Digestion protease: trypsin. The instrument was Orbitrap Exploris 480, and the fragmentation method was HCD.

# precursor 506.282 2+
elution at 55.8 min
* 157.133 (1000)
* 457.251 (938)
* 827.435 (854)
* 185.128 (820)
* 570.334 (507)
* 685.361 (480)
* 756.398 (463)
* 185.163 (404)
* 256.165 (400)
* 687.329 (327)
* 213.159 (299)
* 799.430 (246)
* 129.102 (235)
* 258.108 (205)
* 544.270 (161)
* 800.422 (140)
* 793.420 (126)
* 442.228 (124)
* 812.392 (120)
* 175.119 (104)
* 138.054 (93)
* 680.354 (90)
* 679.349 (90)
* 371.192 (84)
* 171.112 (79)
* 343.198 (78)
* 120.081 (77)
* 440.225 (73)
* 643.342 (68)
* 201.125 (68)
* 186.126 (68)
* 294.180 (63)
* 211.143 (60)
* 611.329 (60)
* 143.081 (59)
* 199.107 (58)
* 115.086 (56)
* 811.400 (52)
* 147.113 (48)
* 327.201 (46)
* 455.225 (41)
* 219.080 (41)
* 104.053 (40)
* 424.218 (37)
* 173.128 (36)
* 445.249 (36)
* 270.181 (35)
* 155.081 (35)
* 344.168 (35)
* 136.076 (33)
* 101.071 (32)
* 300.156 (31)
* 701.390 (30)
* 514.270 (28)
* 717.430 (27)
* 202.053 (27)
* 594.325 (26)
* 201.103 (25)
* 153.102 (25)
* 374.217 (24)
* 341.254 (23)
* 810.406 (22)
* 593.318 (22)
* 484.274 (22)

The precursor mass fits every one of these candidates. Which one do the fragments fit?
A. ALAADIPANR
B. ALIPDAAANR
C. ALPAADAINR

Choice A, ALAADIPANR.

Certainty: confident, 99%
Matched peaks:
157.133,a2
457.251,y4
827.435,y8
185.128,b2
570.334,y5
685.361,y6
756.398,y7
256.165,b3
258.108,int(AAD)
442.228,b5
175.119,y1
371.192,int(LAAD)
440.225,y4-17
211.143,int(IP)
143.081,int(AA)
115.086,int(AA-28)
327.201,b4
424.218,b5-18
300.156,int(ADI)
810.406,y8-17
Likely interfering peptide: VIGVVPNDAK [z=2] - y1 147.113, b2 213.159, b3 270.181, y5 544.270, y6 643.342, y8 799.430